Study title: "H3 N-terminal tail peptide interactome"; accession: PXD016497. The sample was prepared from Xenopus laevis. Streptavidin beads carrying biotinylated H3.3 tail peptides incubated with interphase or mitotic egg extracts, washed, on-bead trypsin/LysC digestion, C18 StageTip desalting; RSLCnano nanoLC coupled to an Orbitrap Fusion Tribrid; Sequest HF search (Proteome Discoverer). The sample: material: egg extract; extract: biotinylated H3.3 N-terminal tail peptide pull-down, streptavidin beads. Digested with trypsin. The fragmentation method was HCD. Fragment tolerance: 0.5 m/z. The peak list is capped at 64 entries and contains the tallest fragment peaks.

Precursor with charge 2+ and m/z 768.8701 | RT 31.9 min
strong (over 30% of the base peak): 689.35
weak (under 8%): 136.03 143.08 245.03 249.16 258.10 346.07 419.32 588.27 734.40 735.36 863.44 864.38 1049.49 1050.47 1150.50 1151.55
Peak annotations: none
Candidate: none found